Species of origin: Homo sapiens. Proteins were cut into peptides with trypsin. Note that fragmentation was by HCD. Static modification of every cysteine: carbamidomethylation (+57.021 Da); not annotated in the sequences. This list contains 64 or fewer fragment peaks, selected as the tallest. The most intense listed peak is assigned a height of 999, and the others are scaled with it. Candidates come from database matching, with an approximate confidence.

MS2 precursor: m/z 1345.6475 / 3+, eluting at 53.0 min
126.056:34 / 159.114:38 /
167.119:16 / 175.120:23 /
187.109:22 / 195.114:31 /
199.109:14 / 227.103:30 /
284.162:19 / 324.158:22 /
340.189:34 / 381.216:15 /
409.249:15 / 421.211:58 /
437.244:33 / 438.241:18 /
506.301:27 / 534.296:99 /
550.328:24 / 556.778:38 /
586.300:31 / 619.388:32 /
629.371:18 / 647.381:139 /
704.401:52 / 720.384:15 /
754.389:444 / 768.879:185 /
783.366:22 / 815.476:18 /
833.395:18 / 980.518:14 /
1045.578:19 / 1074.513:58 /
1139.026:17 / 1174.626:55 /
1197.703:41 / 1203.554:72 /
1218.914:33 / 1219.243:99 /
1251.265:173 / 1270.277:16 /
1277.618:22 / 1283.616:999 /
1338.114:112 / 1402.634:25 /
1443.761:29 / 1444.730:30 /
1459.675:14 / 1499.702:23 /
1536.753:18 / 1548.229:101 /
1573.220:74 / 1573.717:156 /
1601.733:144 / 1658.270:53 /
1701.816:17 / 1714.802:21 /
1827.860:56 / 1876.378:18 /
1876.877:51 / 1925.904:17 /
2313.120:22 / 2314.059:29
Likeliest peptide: SVPPPELIGPMLEPGDEEPQQEEPPTESRDPAPGQER
ID confidence: 99%
Other candidates: -
Molecular formula: C172H268N46O64S
Intensity explained: 79%
Bonds covered: 18 of 36
Protein: X antigen family member 3 (XAGE3, Q8WTP9)
Residues: 16-52
Taxon: Homo sapiens
Order taken from the database: S1-V2, P5-E6, P10-L12, P14-D16, P19-E22, P24-E27, S28-D30, P31-A32, P33-E36
Peak annotations:
  1283.616 y35³⁺
  754.389 y7
  768.879 y14²⁺
  1251.265 y34³⁺
  1573.717 y28²⁺ iso1
  1601.733 y29²⁺
  647.381 int PPPELI
  1338.114 y24²⁺
  534.296 int PPPEL
  1573.220 y28²⁺
  1203.554 y21²⁺
  421.211 int PPPE
  1074.513 y19²⁺
  1827.860 y33²⁺
  1658.270 y30²⁺
  1876.877 y34²⁺ iso1
  159.114 a2
  556.778 y10²⁺
  340.189 int PEL
  437.244 int PPEL
  586.300 y5
  1402.634 y25²⁺
  550.328 int PPELI
  175.120 y1
  187.109 b2
  324.158 int PPE
  1714.802 y31²⁺
  284.162 b3
  1876.378 y34²⁺
  833.395 y15²⁺
  815.476 b8-H2O
  1536.753 y14
  1139.026 y20²⁺
  381.216 b4